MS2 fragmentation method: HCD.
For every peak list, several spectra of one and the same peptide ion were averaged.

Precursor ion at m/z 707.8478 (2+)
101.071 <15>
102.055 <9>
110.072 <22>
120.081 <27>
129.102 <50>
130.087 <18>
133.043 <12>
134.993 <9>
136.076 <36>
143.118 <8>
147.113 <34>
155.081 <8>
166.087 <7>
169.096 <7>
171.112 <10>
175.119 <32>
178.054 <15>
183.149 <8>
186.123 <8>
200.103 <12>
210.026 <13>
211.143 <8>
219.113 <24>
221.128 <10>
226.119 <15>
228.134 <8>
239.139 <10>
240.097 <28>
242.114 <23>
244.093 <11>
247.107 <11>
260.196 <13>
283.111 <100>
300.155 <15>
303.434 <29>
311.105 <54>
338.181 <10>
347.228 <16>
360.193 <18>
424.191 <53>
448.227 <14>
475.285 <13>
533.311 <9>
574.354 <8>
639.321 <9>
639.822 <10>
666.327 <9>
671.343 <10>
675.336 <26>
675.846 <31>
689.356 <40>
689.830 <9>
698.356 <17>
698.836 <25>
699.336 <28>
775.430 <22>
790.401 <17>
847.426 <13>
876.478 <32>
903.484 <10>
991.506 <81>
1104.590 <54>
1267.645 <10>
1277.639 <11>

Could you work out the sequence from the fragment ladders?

Neutral precursor mass: 1413.681 Da, from m/z 707.8478 at charge 2+.

Series: y; read from: C-terminus; start: water plus a proton (19.018):
y1 147.113: +128.095 = K
y2 260.196: +113.083 = L/I
y3 347.228: +87.032 = S
y4 475.285: +128.057 = Q
y5 574.354: +99.069 = V
y7 775.430: +201.076 = a mass that would fit N + S
y8 876.478: +101.048 = T
y9 991.506: +115.028 = D
y10 1104.590: +113.084 = L/I
y11 1267.645: +163.055 = Y
Whole peptide (MH+) minus the last y ion: 147.04 = M(+15.99)

b ladder, read from the N-terminal end, beginning with a proton (1.007):
b2 311.105: +310.098 = a mass that would fit M(+15.99) + Y
b3 424.191: +113.086 = L/I

Sequence with mass gaps: M[+15.9949]YLDT<gap 201.076>VQSLK. Read L as L or I.

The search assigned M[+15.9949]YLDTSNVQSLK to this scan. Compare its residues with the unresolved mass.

- SN: calculated 201.075, observed 201.076
Total: 1413.681 Da calculated, 1413.681 Da from the precursor.

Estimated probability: 99%
Annotated peaks: 101.07: imm Q; 129.10: y1-H2O; 130.09: y1-NH3; 136.08: imm Y; 147.11: y1; 228.13: VQ internal; 247.11: b2-CH4SO; 260.20: y2; 283.11: a2; 311.11: b2; 347.23: y3; 360.19: b3-CH4SO; 424.19: b3; 475.29: y4; 574.35: y5; 675.85: precursor-CH4SO(2+); 698.84: precursor-H2O(2+); 699.34: precursor-NH3(2+); 775.43: y7; 876.48: y8; 991.51: y9; 1104.59: y10; 1267.65: y11